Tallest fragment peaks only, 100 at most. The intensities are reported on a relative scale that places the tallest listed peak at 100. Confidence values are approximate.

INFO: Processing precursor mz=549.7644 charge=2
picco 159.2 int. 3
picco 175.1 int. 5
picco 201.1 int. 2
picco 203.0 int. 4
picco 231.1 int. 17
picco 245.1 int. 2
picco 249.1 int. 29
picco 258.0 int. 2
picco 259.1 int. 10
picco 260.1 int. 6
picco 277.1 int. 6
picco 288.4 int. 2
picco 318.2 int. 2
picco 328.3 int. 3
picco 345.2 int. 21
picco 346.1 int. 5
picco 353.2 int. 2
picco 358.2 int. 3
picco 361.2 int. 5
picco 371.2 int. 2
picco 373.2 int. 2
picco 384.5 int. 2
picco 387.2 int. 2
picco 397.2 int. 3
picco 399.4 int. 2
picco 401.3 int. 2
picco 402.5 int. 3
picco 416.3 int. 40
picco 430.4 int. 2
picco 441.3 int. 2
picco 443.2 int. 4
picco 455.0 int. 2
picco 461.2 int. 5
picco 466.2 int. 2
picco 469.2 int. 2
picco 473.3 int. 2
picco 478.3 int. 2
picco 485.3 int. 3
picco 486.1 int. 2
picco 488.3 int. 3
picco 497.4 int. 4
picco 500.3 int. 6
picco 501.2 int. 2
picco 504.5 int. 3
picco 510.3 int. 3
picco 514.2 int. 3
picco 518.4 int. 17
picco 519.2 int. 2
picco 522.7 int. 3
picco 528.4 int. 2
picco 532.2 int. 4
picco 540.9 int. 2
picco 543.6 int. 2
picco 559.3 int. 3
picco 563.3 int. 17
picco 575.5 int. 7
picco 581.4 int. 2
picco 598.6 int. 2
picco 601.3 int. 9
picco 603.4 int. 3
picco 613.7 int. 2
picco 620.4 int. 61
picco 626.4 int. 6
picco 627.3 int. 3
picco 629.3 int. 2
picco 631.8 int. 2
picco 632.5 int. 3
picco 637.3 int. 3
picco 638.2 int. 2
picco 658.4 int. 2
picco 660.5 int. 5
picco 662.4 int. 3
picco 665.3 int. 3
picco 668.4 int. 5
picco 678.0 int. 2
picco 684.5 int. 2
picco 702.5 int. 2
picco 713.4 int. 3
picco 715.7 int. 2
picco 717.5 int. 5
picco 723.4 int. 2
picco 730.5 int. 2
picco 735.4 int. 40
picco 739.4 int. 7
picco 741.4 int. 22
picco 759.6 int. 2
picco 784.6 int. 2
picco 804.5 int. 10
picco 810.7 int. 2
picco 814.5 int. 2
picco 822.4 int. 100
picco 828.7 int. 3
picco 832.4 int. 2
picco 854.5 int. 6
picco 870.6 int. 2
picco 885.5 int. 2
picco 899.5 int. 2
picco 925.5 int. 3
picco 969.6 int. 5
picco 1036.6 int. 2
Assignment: EFSDGFAGLR (secure, 99%)
Error: +0.1 ppm | Bond coverage: 7 of 9 | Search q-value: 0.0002
Annotated peaks:
| m/z | ion |
|---|---|
| 175.1 | y1 |
| 249.1 | a2 |
| 259.1 | b2-18 |
| 277.1 | b2 |
| 328.3 | y3-17 |
| 345.2 | y3 |
| 416.3 | y4 |
| 461.2 | b4-18 |
| 563.3 | y5 |
| 603.4 | y6-17 |
| 620.4 | y6 |
| 665.3 | b6-18 |
| 735.4 | y7 |
| 804.5 | y8-18 |
| 822.4 | y8 |

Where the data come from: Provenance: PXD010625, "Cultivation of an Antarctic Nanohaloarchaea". Proteins were cut into peptides with trypsin. Spectra were acquired on Orbitrap Fusion Lumos. Fragment m/z values are accurate only to about 0.5.